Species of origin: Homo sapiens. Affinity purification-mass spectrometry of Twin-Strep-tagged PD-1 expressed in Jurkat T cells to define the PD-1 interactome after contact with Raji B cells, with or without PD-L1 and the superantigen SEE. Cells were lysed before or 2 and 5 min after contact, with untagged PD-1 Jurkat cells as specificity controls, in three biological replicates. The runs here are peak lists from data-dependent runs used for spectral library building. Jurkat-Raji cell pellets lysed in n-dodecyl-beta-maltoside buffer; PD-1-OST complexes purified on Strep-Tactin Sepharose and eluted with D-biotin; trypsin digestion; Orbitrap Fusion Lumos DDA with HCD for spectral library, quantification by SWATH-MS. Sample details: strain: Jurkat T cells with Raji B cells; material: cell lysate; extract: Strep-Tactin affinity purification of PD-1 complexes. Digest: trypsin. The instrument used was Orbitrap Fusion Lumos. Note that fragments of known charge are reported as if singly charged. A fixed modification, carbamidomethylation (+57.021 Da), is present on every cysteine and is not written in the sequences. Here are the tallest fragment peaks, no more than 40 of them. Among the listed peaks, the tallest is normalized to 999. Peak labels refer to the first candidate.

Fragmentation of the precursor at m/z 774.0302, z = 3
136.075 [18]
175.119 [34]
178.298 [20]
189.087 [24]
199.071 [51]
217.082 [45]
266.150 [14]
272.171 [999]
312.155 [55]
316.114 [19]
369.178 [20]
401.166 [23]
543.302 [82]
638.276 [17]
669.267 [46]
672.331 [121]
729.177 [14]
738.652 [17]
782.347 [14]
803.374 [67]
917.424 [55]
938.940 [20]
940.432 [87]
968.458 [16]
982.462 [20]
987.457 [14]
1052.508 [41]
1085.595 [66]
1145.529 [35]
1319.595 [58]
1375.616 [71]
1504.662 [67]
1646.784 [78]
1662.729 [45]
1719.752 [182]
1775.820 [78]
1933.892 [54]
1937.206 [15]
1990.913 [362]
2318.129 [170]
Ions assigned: y(1)+ +R 175.119, y(2)+ +P 272.171, y(6)+ 672.331, y(7)+ +M 803.374, y(8)+ +H 940.432, y(14)+ 1646.784, y(15)+ +E 1775.820, y(16)++ +T 938.940, y(18)+ +GG 1990.913, y(19)++ +L 1052.508, b(2)+ +ES 217.082, b(18)+ 1933.892, y(18)-NH3++ 987.457, b(2)-H2O+ 199.071, b(3)-H2O+ 312.155, b(4)-H2O+ 369.178, a(2)+ 189.087, int. PSTD 401.166, imm Y 136.075
Peptide matches:
#1 ESLGGTETEYSLLHMPSTDPR, probability 0.99
Modified residues: none | Elemental formula: C98H154N26O37S | Calculated mass: 2319.0689 Da | Bonds covered: 11 of 20 | Source protein: Germinal center-associated signaling and motility protein (GCSAM, Q8N6F7) | Taxon: Homo sapiens | Stretches of unproven order: E1-S2, T8-L13, P16-T18